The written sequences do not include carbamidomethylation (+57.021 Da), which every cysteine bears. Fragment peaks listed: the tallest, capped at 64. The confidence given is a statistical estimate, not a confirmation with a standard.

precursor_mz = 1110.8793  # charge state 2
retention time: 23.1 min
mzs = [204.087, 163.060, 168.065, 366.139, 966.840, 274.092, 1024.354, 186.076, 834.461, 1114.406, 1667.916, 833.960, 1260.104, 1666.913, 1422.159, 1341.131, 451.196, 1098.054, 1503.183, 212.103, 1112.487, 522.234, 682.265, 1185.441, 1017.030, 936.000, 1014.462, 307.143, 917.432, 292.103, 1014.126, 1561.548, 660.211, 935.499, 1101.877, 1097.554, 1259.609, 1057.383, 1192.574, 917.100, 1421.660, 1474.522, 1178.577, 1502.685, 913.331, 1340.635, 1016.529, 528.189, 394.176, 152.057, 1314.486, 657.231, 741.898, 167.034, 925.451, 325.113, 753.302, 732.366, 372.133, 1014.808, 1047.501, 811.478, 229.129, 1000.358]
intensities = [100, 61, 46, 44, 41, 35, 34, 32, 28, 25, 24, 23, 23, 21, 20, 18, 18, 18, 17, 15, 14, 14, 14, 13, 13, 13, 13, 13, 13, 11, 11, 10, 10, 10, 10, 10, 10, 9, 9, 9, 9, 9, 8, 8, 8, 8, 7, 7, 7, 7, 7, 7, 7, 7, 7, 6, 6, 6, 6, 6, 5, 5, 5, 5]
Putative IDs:
- [Acetyl]-MDPNCSCEAGGSCACAGSCK - 0.99
Explained intensity: 25%
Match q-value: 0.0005
Observed mass: 2219.744 Da
Stretches of unproven order: P3-C5, C19-K20
Peak identities:
307.143	y2
394.176	y3
451.196	y4
522.234	y5
682.265	y6
753.302	y7
913.331	y8
1000.358	y9
1057.383	y10
1114.406	y11
1185.441	y12
1314.486	y13
1474.522	y14
1561.548	y15
966.840	y18(2+)
1024.354	y19(2+)
660.211	b5
1101.877	precursor-H2O(2+)
372.133	internal PNC

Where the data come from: Protease used: trypsin. The method of fragmentation was HCD.